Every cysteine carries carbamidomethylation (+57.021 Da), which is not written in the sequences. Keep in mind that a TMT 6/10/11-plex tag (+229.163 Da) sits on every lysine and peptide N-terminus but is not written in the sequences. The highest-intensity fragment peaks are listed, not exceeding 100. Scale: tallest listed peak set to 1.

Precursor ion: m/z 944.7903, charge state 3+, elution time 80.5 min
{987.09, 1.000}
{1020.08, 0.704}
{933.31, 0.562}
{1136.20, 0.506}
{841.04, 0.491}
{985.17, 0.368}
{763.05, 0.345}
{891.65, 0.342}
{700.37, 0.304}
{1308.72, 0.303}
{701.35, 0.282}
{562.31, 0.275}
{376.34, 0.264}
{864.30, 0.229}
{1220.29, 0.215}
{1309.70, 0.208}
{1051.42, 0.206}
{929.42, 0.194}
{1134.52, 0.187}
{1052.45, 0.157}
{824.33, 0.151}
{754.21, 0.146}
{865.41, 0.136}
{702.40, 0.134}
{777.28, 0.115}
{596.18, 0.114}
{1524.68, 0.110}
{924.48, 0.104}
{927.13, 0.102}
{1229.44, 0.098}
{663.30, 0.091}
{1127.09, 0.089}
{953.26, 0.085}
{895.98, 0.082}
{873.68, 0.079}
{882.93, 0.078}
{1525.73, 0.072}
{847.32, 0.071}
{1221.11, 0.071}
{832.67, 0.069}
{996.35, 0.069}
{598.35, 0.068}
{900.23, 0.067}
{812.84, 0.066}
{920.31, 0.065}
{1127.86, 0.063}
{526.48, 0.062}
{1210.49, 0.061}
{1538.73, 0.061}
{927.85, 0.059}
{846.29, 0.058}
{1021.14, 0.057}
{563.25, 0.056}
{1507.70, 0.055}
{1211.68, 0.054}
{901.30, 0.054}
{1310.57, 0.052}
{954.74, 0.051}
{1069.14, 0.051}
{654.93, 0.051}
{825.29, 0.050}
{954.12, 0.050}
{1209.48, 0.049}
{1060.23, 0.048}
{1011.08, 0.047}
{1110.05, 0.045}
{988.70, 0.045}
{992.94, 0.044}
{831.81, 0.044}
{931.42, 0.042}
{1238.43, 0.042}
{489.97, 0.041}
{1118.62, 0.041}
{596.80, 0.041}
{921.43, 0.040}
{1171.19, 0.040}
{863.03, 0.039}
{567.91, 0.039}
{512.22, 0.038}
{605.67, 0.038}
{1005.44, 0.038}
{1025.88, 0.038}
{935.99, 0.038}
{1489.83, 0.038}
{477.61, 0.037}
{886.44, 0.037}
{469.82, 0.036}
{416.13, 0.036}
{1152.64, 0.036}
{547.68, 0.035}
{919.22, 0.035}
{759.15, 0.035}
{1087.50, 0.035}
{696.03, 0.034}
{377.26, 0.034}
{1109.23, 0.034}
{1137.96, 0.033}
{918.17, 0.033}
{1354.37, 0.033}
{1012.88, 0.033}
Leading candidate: SVS[+79.9663]IQNITGVGNDENMSNTWK [95%]
Modifications: phosphorylation on S3 | Elemental formula: C111[13C]8H193N30[15N]2O43PS | Theoretical neutral mass: 2831.3567 Da | Intensity explained: 43% | Taxon: Homo sapiens | Order not shown by the fragments: S1-V2, S3-I4, N6-I7, G9-V10, G11-D13, E14-M16
Peaks accounted for:
y1: 376.34
y1 13C: 377.26
b2: 416.13
y2: 562.31
y2 13C: 563.25
b4-H3PO4: 598.35
y3: 663.30
y11^2: 763.05
y4: 777.28
b5: 824.33
b5 13C: 825.29
y13^2: 841.04
y5: 864.30
y5 13C: 865.41
y14^2: 891.65
b16-H3PO4^2: 935.99
b16^2: 985.17
b7: 1051.42
b7 13C: 1052.45
y17^2: 1069.14
b19-H2O^2: 1127.09
b8-H2O: 1134.52
b19^2: 1136.20
b8: 1152.64
b20^2: 1229.44
y8: 1238.43
b10: 1308.72
b10 13C: 1309.70
y11: 1524.68
y11 13C: 1525.73

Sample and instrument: The specimen is from Homo sapiens. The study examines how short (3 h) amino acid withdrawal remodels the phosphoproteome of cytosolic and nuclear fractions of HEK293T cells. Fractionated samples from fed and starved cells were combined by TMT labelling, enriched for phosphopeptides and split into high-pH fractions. Nuclear/cytosolic fractionation; LysC/trypsin digestion, TMT labelling and pooling, Fe-NTA phosphopeptide enrichment, high-pH reversed-phase fractionation (6 fractions); nanoLC on Accucore150 C18, Orbitrap Fusion Lumos, SPS-MS3 TMT. The proteins had been digested by trypsin. Data were collected with CID fragmentation on Orbitrap Fusion Lumos. Low-resolution MS/MS; allow 0.5 m/z on fragment masses.